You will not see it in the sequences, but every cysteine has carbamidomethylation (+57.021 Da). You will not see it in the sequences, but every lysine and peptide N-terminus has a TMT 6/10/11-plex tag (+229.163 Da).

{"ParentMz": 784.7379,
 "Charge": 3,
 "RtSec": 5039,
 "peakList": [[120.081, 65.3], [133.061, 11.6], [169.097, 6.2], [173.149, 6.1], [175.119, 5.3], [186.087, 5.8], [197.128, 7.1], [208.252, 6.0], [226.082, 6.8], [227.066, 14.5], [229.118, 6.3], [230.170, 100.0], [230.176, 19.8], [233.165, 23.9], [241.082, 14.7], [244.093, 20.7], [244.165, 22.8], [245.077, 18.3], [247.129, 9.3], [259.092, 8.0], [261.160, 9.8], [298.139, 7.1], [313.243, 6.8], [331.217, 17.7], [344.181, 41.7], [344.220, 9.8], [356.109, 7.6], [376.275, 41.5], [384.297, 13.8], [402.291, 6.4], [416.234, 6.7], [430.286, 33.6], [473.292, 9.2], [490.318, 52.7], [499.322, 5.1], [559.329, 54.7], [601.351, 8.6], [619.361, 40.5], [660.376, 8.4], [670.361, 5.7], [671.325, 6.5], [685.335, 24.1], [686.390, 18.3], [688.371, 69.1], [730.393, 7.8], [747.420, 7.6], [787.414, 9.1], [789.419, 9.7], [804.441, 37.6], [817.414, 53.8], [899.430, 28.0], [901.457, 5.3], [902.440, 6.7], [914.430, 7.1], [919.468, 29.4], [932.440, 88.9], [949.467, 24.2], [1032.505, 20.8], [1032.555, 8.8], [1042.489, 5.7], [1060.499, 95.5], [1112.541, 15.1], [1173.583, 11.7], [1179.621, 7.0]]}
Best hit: TVEEEDQIFLDGQENK, very high
Calculated mass: 2351.1898 Da
Error: +0.9 ppm
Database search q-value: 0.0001
Residues the ladder does not order: none
Peak identities:
| m/z | ion |
|---|---|
| 376.275 | y1 |
| 490.318 | y2 |
| 619.361 | y3 |
| 747.420 | y4 |
| 804.441 | y5 |
| 919.468 | y6 |
| 1032.555 | y7 |
| 1179.621 | y8 |
| 331.217 | b1 |
| 430.286 | b2 |
| 559.329 | b3 |
| 688.371 | b4 |
| 817.414 | b5 |
| 932.440 | b6 |
| 1060.499 | b7 |
| 1173.583 | b8 |
| 473.292 | y2-NH3 |
| 601.351 | y3-H2O |
| 730.393 | y4-NH3 |
| 787.414 | y5-NH3 |
| 901.457 | y6-H2O |
| 902.440 | y6-NH3 |
| 670.361 | b4-H2O |
| 914.430 | b6-H2O |
| 1042.489 | b7-H2O |
| 402.291 | a2 |
| 660.376 | a4 |
| 789.419 | a5 |
| 1032.505 | a7 |
| 186.087 | int. GQ |
| 227.066 | int. ED-H2O |
| 229.118 | int. VE |
| 233.165 | int. IF-CO |
| 241.082 | int. EE-H2O |
| 244.093 | int. DQ |
| 245.077 | int. ED |
| 259.092 | int. EE |
| 261.160 | int. IF |
| 120.081 | imm(F) |
| 230.170 | tag ion |

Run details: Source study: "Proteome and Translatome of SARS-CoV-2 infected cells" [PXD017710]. The sample derives from Homo sapiens. Sample conditions: run type: fraction series; material: cells; fraction: 1. Protease for the digest: trypsin. How were the spectra acquired? On Q Exactive HF, using HCD.